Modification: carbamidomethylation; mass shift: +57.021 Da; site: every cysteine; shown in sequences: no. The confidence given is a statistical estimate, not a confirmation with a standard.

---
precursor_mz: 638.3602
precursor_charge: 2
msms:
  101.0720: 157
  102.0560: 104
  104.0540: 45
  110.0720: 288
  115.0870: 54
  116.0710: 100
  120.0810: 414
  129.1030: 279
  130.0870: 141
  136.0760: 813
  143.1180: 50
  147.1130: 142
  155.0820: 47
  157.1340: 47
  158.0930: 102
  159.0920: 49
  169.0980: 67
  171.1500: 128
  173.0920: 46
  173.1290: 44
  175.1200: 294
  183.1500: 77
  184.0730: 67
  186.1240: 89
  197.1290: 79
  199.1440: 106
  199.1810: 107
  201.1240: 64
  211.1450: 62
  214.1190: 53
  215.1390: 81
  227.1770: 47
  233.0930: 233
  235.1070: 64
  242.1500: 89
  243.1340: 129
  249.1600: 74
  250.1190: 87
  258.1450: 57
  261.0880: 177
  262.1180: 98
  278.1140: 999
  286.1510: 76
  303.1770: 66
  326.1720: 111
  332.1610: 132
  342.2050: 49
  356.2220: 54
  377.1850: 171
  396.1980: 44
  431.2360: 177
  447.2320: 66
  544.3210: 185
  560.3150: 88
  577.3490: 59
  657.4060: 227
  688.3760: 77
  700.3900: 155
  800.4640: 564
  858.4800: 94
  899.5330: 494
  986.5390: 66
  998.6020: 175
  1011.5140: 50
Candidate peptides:
1. YNVVE(+14.02)ILQQR	high
Formula: C57H94N16O17; Cleavages seen: 8 of 9; Taxon: Neurospora crassa
Labelled peaks: 101.0720: imm Q, 136.0760: imm Y, 158.0930: y1-NH3+, 171.1500: VV-CO internal, 175.1200: y1+, 186.1240: NV-CO internal, 199.1440: VV internal, 199.1810: IL-CO internal, 214.1190: NV internal, 215.1390: VE(+14.02)-CO internal, 227.1770: IL internal, 242.1500: LQ internal, 243.1340: VE(+14.02) internal, 250.1190: a2+, 261.0880: b2-NH3+, 278.1140: b2+, 286.1510: y2-NH3+, 303.1770: y2+, 342.2050: VVE(+14.02) internal, 377.1850: b3+, 431.2360: y3+, 544.3210: y4+, 657.4060: y5+, 800.4640: y6+, 899.5330: y7+, 998.6020: y8+

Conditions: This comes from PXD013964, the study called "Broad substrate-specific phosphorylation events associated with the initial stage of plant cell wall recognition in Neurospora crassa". Sample origin: Neurospora crassa. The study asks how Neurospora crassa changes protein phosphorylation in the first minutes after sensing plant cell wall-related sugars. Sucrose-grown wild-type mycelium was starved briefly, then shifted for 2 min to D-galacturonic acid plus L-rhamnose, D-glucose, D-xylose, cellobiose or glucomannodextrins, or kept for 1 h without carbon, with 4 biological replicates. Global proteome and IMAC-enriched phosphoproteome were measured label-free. Sample details: strain: FGSC 2489; genotype: wild type; medium: Vogel's salts, pre-grown on 2% sucrose; treatment: cellobiose; dose: 0.5%; time: 2 minute. Digestion protease: trypsin. Source instrument: Q Exactive.